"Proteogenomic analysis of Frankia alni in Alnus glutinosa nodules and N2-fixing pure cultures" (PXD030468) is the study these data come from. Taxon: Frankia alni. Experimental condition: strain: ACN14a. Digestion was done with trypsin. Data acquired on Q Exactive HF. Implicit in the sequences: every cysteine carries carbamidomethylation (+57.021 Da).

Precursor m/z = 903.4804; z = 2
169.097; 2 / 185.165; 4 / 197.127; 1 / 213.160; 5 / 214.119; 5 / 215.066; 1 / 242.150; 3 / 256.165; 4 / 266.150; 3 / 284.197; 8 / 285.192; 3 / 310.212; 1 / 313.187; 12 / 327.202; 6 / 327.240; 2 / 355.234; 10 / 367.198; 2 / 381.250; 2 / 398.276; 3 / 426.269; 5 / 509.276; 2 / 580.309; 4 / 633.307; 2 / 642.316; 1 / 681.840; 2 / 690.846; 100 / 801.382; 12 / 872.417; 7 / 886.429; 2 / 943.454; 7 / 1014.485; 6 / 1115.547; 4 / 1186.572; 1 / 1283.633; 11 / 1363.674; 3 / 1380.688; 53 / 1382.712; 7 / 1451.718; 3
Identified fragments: int AP = 169.097; a2+ = 185.165; b2+ = 213.160; int AAA = 214.119; int IAA = 256.165; int APP = 266.150; b3+ = 284.197; int IAAA = 327.202; a4+ = 327.240; b4+ = 355.234; int PPAT = 367.198; a5+ = 398.276; b5+ = 426.269; y7+ = 633.307; y15++ = 642.316; y16-H2O++ = 681.840; y16++ = 690.846; y9+ = 801.382; y10+ = 872.417; y11+ = 943.454; y12+ = 1014.485; y13+ = 1115.547; y14+ = 1186.572; y15+ = 1283.633; y16-NH3+ = 1363.674; y16+ = 1380.688; y17+ = 1451.718
Proposed sequence: VIAAAPPATAAAPASAGGERG
Posterior probability: 99%
Elemental formula: C77H128N24O26
Mass error: +1.7 ppm
Intensity explained: 88%
Protein: Aspartate--tRNA(Asp/Asn) ligase (aspS, Q0RRF5)
Location: 598-618
Taxon: Frankia alni
Order not shown by the fragments: V1-I2, P13-A14, S15-G21